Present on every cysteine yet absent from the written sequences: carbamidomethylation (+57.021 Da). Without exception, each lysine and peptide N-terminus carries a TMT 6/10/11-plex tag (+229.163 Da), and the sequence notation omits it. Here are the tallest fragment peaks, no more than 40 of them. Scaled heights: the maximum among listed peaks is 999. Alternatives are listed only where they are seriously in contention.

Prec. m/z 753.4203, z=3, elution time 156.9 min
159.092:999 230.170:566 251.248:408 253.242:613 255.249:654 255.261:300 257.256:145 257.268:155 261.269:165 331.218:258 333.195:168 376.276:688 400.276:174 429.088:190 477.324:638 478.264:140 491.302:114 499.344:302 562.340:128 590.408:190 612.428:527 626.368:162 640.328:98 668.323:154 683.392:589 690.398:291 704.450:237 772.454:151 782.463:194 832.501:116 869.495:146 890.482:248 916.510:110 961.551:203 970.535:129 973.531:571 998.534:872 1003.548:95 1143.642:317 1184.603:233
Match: TPPTGVSEWLEQNLTK (prob. 99%)
Modifications: only the fixed ones
Error: +1.4 ppm
From protein: Electron transfer flavoprotein subunit alpha (A0A3Q2D5N0)
Protein positions: 233-248
Specificity: one end was not made by the enzyme
Residues whose order the peaks leave open: P2-T4, W9-L10
Peak assignments:
159.092 999 imm. W
230.170 566 tag ion
251.248 408 unknown
253.242 613 unknown
255.249 654 unknown
255.261 300 unknown
257.256 145 unknown
257.268 155 unknown
261.269 165 unknown
331.218 258 b1
333.195 168 unknown
376.276 688 y1
400.276 174 a2
429.088 190 unknown
477.324 638 y2
478.264 140 unknown
491.302 114 unknown
499.344 302 unknown
562.340 128 unknown
590.408 190 y3
612.428 527 unknown
626.368 162 b4
640.328 98 unknown
668.323 154 unknown
683.392 589 b5
690.398 291 unknown
704.450 237 y4
772.454 151 unknown
782.463 194 b6
832.501 116 y5
869.495 146 b7
890.482 248 unknown
916.510 110 unknown
961.551 203 y6
970.535 129 a8
973.531 571 unknown
998.534 872 b8
1003.548 95 unknown
1143.642 317 unknown
1184.603 233 unknown

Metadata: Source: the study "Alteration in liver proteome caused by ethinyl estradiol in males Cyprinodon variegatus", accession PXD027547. Sampled organism(s): Cyprinodon variegatus. Experimental condition: run type: fraction series; material: liver; sex: male; TMT mix: 5 ethinyl estradiol 100 ng/L pools and 5 solvent control (DMSO) pools; time: 7 days exposure. Cleaved with trypsin. The mass spectrometer was LTQ Orbitrap Elite.